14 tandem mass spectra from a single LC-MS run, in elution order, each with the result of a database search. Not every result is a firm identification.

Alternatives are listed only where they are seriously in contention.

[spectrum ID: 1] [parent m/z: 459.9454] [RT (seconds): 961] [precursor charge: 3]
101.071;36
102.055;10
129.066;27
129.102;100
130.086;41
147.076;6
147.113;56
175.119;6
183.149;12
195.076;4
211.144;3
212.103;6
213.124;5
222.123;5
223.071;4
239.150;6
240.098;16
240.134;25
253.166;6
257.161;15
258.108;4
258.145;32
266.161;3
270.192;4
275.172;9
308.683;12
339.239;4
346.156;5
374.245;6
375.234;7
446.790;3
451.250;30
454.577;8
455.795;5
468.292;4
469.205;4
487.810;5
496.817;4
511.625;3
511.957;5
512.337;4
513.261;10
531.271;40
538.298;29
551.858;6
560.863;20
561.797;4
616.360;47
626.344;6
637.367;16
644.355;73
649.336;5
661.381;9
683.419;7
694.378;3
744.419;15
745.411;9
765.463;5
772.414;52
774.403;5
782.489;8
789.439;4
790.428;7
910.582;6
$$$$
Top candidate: EQPLKVSKALHK
Match probability: 0.99
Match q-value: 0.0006 | Protein's organism: Bos taurus
Marked peaks: 101.071 -> immonium Q, 102.055 -> a1, 129.102 -> y1-H2O, 130.086 -> y1-NH3, 147.113 -> y1, 240.098 -> b2-H2O, 258.108 -> b2, 266.161 -> y2-H2O, 339.239 -> int(PLK), 374.245 -> y10+++, 446.790 -> y8-H2O++, 455.795 -> y8++, 468.292 -> y4, 512.337 -> y9++, 551.858 -> y10-H2O++, 560.863 -> y10++, 616.360 -> b11++, 683.419 -> y6, 765.463 -> y7-NH3, 782.489 -> y7, 910.582 -> y8

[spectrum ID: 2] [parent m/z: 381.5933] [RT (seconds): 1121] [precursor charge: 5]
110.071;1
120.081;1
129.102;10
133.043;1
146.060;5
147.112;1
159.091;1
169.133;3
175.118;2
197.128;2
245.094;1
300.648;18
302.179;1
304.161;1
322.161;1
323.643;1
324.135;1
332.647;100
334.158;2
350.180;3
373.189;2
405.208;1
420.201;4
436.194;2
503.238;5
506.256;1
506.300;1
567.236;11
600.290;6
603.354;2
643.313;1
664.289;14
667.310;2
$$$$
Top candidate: GKWEKPFEMKHTTER
Match probability: 0.90
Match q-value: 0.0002 | Protein's organism: Bos taurus
Marked peaks: 110.071 -> immonium H, 120.081 -> immonium F, 159.091 -> immonium W, 175.118 -> y1, 304.161 -> y2, 322.161 -> y5++, 405.208 -> y3, 506.256 -> y4, 643.313 -> y5

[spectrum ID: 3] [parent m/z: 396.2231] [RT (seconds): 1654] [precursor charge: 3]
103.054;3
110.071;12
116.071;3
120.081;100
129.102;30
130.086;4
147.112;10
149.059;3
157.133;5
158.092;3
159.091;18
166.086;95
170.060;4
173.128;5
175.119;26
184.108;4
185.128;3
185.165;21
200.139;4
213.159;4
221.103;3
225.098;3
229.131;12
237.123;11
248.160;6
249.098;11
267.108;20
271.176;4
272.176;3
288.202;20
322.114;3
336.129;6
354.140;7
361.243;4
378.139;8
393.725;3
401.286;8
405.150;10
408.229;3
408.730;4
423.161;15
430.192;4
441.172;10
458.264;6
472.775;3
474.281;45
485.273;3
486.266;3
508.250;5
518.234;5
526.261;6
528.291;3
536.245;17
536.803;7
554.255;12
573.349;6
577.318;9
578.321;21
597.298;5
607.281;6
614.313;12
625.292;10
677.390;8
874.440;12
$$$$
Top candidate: LAKGDEVWLR
Match probability: 0.99
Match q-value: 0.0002 | Protein's organism: Homo sapiens
Marked peaks: 157.133 -> a2, 158.092 -> y1-NH3, 159.091 -> immonium W, 175.119 -> y1, 185.128 -> b2, 229.131 -> y3-NH3++, 271.176 -> y2-NH3, 288.202 -> y2, 430.192 -> int(KGDE), 474.281 -> y3, 485.273 -> b5, 573.349 -> y4, 614.313 -> b6, 874.440 -> y7

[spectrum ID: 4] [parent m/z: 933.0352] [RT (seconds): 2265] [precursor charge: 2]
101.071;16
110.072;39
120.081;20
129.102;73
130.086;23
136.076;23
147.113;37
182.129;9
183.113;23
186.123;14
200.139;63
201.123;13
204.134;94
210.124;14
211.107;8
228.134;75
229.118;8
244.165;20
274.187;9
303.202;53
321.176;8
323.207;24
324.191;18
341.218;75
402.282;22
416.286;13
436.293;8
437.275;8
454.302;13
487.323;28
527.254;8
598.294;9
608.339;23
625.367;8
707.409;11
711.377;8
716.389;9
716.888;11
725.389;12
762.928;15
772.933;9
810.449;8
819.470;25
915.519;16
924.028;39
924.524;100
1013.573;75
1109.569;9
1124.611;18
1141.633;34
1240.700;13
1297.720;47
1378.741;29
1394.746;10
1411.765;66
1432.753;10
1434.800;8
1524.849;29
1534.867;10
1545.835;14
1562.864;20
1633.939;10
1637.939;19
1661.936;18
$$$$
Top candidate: QVLLNGVQPSRADALVGK
Match probability: 0.99
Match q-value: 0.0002 | Protein's organism: Bos taurus
Marked peaks: 101.071 -> a1, 129.102 -> y1-H2O, 130.086 -> y1-NH3, 147.113 -> y1, 186.123 -> y2-H2O, 200.139 -> a2, 204.134 -> y2, 210.124 -> b2-H2O, 211.107 -> b2-NH3, 228.134 -> b2, 303.202 -> y3, 323.207 -> b3-H2O, 324.191 -> b3-NH3, 341.218 -> b3, 416.286 -> y4, 436.293 -> b4-H2O, 437.275 -> b4-NH3, 454.302 -> b4, 487.323 -> y5, 527.254 -> int(PSRAD), 598.294 -> int(PSRADA), 608.339 -> b6-NH3, 625.367 -> b6, 707.409 -> b7-NH3, 716.389 -> b14-H2O++, 716.888 -> b14-H2O++ M+1, 725.389 -> b14++, 762.928 -> y15++, 772.933 -> b15-H2O++, 819.470 -> y16++, 924.028 -> p-H2O++, 924.524 -> p-NH3++, 1013.573 -> y10, 1124.611 -> y11-NH3, 1141.633 -> y11, 1240.700 -> y12, 1297.720 -> y13, 1378.741 -> b13, 1394.746 -> y14-NH3, 1411.765 -> y14, 1432.753 -> b14-NH3, 1524.849 -> y15, 1534.867 -> a15, 1545.835 -> b15-NH3, 1562.864 -> b15, 1633.939 -> a16, 1637.939 -> y16, 1661.936 -> b16

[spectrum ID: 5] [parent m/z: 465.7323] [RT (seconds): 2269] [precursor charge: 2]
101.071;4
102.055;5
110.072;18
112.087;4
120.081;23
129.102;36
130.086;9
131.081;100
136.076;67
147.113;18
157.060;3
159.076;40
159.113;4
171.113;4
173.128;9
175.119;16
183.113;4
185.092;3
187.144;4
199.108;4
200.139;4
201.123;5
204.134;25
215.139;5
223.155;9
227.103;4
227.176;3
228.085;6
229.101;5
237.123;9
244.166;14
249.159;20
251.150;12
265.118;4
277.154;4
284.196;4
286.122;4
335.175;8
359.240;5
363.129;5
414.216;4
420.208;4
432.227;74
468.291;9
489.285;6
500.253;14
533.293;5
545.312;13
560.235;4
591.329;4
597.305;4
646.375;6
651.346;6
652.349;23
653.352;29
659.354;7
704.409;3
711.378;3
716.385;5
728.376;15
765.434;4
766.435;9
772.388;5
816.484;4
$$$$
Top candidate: no peptide assigned

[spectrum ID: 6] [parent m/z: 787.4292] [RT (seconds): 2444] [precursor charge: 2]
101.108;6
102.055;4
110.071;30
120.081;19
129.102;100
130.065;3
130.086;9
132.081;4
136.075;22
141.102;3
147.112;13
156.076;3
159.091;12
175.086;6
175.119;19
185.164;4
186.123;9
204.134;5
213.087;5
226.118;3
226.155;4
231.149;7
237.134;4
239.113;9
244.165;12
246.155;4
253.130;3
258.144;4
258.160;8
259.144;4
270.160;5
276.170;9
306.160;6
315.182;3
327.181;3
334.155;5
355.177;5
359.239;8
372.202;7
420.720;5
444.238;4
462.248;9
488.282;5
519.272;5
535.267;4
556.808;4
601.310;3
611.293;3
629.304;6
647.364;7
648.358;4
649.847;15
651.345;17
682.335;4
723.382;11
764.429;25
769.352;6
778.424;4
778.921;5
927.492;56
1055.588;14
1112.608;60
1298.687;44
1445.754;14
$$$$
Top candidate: KFWGKYLYEIAR
Match probability: 0.99
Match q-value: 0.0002 | Protein's organism: Bos taurus
Marked peaks: 101.108 -> a1, 102.055 -> immonium E, 120.081 -> immonium F, 136.075 -> immonium Y, 159.091 -> immonium W, 175.119 -> y1, 186.123 -> int(GK), 246.155 -> y2, 258.160 -> b2-H2O, 259.144 -> b2-NH3, 276.170 -> b2, 306.160 -> int(FW-CO), 334.155 -> int(FW), 359.239 -> y3, 372.202 -> int(WGK), 444.238 -> b3-H2O, 462.248 -> b3, 488.282 -> y4, 519.272 -> b4, 535.267 -> int(WGKY), 556.808 -> y9++, 647.364 -> b5, 649.847 -> y10++, 651.345 -> y5, 723.382 -> y11++, 764.429 -> y6, 778.424 -> p-H2O++, 778.921 -> p-NH3++, 927.492 -> y7, 1055.588 -> y8, 1112.608 -> y9, 1298.687 -> y10, 1445.754 -> y11

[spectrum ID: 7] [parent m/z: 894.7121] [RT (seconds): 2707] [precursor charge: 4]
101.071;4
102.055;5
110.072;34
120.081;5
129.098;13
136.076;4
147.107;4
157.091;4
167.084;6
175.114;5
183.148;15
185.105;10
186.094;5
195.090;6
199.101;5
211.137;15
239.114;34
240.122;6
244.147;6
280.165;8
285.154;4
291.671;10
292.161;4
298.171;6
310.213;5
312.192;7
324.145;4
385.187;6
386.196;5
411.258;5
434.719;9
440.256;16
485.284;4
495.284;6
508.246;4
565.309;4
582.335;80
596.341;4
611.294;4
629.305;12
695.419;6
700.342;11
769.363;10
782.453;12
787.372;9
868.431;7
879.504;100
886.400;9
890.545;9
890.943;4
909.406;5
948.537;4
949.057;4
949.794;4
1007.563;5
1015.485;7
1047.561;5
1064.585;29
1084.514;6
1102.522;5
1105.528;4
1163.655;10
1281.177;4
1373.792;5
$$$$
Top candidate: HTFSGVASVESSSGEAFHVGKTPIVGQPSIPGGPVR
Match probability: 0.90
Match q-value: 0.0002 | Protein's organism: Bos taurus
Marked peaks: 101.071 -> immonium Q, 102.055 -> immonium E, 110.072 -> immonium H, 120.081 -> immonium F, 239.114 -> b2, 285.154 -> int(VGQ), 291.671 -> y6++, 310.213 -> int(PIV), 312.192 -> int(TPI), 385.187 -> b8-H2O++, 411.258 -> int(TPIV), 434.719 -> b9-H2O++, 440.256 -> y9++, 485.284 -> y5, 495.284 -> y10-H2O++, 508.246 -> b10++, 565.309 -> y6-NH3, 582.335 -> y6, 611.294 -> b6-H2O, 629.305 -> b6, 695.419 -> y7, 700.342 -> b7, 769.363 -> b8-H2O, 782.453 -> y8, 787.372 -> b8, 868.431 -> b9-H2O, 879.504 -> y9, 909.406 -> b18++, 948.537 -> y19++, 1007.563 -> y10, 1015.485 -> b10, 1047.561 -> y11-NH3, 1064.585 -> y11, 1084.514 -> b11-H2O, 1102.522 -> b11, 1163.655 -> y12, 1281.177 -> y26++, 1373.792 -> y14

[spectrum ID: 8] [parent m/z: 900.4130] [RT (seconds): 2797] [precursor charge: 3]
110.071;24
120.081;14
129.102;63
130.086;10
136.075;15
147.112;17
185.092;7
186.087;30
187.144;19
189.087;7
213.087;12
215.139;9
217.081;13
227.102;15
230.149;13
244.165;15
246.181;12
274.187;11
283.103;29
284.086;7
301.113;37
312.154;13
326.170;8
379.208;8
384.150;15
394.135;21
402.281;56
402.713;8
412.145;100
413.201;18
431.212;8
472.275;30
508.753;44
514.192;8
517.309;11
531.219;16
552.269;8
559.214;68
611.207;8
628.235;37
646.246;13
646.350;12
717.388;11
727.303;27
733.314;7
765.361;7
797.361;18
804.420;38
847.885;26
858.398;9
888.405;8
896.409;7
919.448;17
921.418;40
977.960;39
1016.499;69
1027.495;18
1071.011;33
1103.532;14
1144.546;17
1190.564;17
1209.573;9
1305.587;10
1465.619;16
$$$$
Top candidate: (pyro)-QDGQFSVLFTKC(cam)DSSPDSAEDVRK
Match probability: 0.99
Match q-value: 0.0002 | Protein's organism: Bos taurus
Marked peaks: 120.081 -> immonium F, 129.102 -> y1-H2O, 130.086 -> y1-NH3, 147.112 -> y1, 185.092 -> int(SP), 186.087 -> int(GQ), 213.087 -> int(PD), 230.149 -> int(TK), 284.086 -> b3, 301.113 -> int(DGQ), 384.150 -> a4, 394.135 -> b4-H2O, 402.281 -> y3, 402.713 -> y7++, 412.145 -> b4, 508.753 -> y9++, 517.309 -> y4, 531.219 -> a5, 552.269 -> y10++, 559.214 -> b5, 628.235 -> b6-H2O, 646.246 -> b6, 646.350 -> y5, 717.388 -> y6, 727.303 -> b7-H2O, 733.314 -> y13++, 797.361 -> y14++, 804.420 -> y7, 847.885 -> y15++, 858.398 -> b8, 919.448 -> y8, 921.418 -> y16++, 977.960 -> y17++, 1016.499 -> y9, 1027.495 -> y18++, 1071.011 -> y19++, 1103.532 -> y10, 1144.546 -> y20++, 1190.564 -> y11, 1305.587 -> y12, 1465.619 -> y13

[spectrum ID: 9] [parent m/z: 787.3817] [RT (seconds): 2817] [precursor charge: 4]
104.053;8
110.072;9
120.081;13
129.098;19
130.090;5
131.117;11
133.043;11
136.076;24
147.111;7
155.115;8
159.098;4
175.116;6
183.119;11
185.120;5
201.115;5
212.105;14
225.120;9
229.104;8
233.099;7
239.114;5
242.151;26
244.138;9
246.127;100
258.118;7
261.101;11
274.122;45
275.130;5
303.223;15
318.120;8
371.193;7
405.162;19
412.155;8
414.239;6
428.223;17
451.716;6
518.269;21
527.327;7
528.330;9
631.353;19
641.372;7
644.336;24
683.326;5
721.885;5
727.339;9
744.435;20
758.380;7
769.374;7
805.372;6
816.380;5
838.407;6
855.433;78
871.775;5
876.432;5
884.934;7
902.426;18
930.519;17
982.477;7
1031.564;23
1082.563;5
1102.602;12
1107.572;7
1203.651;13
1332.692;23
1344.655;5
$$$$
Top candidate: C(cam)LMEGAGDVAFVKHSTVFDNLPNPEDRK
Match probability: 0.90
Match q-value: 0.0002 | Protein's organism: Bos taurus
Marked peaks: 104.053 -> immonium M, 110.072 -> immonium H, 120.081 -> immonium F, 133.043 -> a1, 147.111 -> y1, 212.105 -> int(PN), 246.127 -> a2, 274.122 -> b2, 405.162 -> b3, 428.223 -> y7++, 644.336 -> y5, 758.380 -> y6, 838.407 -> y7-NH3, 855.433 -> y7, 871.775 -> y24+++, 884.934 -> y15++, 1082.563 -> y9, 1107.572 -> y19++, 1344.655 -> y11
Looks chimeric with: LQETATWLLSQQR (2+), giving 242.151 -> b2, 371.193 -> b3, 518.269 -> y4, 631.353 -> y5, 744.435 -> y6, 930.519 -> y7, 1031.564 -> y8, 1102.602 -> y9, 1203.651 -> y10, 1332.692 -> y11

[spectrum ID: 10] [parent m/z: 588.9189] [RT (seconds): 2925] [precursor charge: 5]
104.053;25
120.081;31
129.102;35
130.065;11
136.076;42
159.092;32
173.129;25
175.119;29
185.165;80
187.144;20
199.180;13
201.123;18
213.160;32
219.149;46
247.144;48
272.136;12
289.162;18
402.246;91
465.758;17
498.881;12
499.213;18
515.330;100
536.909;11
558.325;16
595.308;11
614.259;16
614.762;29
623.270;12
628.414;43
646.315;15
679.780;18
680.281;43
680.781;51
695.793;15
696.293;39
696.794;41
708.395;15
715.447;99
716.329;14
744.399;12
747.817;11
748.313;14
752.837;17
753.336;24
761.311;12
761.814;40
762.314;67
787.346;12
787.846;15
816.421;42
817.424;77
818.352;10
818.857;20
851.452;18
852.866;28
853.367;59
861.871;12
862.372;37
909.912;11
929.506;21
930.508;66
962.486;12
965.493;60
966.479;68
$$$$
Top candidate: EALKLKEGAHYLVWGVSSDLWGEKPK
Match probability: 0.60
Marked peaks: 129.102 -> y1-H2O, 136.076 -> immonium Y, 159.092 -> immonium W, 558.325 -> y5, 744.399 -> y6

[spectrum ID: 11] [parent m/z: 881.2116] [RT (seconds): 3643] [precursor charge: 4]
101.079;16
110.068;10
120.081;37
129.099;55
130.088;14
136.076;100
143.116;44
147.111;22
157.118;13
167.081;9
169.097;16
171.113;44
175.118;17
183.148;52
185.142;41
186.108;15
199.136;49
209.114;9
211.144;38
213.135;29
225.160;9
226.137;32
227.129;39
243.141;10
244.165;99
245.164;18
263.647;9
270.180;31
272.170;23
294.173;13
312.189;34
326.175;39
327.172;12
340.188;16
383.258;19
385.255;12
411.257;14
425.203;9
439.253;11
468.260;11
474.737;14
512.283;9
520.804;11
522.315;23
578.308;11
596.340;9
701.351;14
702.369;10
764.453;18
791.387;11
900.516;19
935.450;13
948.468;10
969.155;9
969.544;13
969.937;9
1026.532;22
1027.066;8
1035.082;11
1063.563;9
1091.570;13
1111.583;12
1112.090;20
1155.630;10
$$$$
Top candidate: not identified

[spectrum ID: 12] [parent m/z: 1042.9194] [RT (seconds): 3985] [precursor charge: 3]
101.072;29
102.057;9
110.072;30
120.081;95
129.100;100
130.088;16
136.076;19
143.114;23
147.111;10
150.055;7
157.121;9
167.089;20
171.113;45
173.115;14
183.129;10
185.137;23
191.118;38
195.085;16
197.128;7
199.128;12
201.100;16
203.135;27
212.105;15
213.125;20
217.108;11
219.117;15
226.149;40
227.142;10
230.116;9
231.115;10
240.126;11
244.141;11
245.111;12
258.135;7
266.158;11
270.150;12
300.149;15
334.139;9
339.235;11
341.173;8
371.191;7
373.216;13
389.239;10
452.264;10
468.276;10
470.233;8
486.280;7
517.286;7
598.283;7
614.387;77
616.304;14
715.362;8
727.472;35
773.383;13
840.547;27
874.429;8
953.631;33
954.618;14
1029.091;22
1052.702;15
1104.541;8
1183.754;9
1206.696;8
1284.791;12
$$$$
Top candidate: VAESTQVLELPFKGDDITMVLILPKLEK
Match probability: 0.90
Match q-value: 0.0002 | Protein's organism: Bos taurus
Marked peaks: 120.081 -> immonium F, 130.088 -> y1-NH3, 147.111 -> y1, 171.113 -> b2, 389.239 -> y3, 470.233 -> b5-H2O, 598.283 -> b6-H2O, 614.387 -> y5, 616.304 -> b6, 715.362 -> b7, 727.472 -> y6, 840.547 -> y7, 953.631 -> y8, 1029.091 -> y18++, 1052.702 -> y9, 1183.754 -> y10, 1206.696 -> y21++, 1284.791 -> y11

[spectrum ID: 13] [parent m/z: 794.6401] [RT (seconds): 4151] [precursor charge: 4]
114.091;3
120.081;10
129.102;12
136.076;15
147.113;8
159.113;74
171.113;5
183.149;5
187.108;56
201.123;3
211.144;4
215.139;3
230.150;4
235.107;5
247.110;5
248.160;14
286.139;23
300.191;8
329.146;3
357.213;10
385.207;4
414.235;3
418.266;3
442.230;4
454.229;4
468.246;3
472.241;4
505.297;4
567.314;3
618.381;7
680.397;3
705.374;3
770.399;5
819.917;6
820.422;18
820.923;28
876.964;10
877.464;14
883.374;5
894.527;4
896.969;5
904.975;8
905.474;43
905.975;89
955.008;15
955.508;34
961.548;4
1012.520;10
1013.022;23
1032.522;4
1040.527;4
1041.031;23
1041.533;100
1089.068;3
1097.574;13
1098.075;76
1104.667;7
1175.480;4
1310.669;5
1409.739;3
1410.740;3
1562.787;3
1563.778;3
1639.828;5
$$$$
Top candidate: DFADRFMYEYSINYGQAPLTLLVGYTK
Match probability: 0.90
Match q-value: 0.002 | Protein's organism: Bos taurus
Marked peaks: 120.081 -> immonium F, 129.102 -> y1-H2O, 136.076 -> immonium Y, 147.113 -> y1, 230.150 -> y2-H2O, 235.107 -> a2, 248.160 -> y2, 468.246 -> y4, 567.314 -> y5, 680.397 -> y6, 883.374 -> b7, 894.527 -> y8, 1104.667 -> y10, 1175.480 -> b9
Looks chimeric with: SVLGDVGITEVFSDRADLSGITK (3+), giving 187.108 -> b2, 300.191 -> b3, 357.213 -> b4, 418.266 -> y4, 472.241 -> b5, 505.297 -> y5, 618.381 -> y6

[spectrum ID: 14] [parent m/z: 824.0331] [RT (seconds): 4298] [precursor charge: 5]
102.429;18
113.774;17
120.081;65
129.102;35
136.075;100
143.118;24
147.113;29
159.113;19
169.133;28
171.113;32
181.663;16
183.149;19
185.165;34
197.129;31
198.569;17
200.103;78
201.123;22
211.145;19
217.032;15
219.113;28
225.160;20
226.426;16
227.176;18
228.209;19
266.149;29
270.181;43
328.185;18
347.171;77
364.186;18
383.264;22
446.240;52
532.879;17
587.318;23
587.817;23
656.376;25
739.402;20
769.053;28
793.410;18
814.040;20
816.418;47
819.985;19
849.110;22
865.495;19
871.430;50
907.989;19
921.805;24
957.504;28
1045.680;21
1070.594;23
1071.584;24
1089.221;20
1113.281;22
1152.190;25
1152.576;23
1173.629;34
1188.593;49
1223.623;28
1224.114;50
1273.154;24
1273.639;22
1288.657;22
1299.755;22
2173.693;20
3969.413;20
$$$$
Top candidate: AQFVPLPVSVSVEFAVAATDC(cam)IAKEVVDPTKC(cam)NLLAEK
Match probability: 0.90
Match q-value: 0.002 | Protein's organism: Bos taurus
Marked peaks: 120.081 -> immonium F, 129.102 -> y1-H2O, 147.113 -> y1, 200.103 -> b2, 328.185 -> int(EVV), 347.171 -> b3, 446.240 -> b4, 587.318 -> y10++, 587.817 -> y10++ M+1, 656.376 -> b6, 849.110 -> y23+++, 907.989 -> y16++, 921.805 -> y25+++, 1152.576 -> y20++, 1173.629 -> y10, 1223.623 -> y22++, 1224.114 -> y22++ M+1, 1273.154 -> y23++, 1288.657 -> y11

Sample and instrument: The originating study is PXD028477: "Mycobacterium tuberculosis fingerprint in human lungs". The study's record names Homo sapiens and Mycobacterium tuberculosis H37Rv. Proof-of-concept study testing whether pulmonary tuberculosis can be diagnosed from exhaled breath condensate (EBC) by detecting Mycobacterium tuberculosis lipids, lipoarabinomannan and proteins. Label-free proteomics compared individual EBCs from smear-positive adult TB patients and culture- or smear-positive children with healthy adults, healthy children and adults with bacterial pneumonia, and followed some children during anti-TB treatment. EBC lyophilised; 35 µg protein in 5% SDS, TCEP/chloroacetamide, S-Trap trypsin digestion; nanoLC C18 50 cm, 60 min gradient, Q Exactive HF-X DDA top12 HCD; Mascot search against human and M. tuberculosis H37Rv. Conditions of this sample: material: exhaled breath condensate; extract: total protein, trypsin digest. The sample was digested using trypsin. Acquisition was done on Q Exactive HF-X.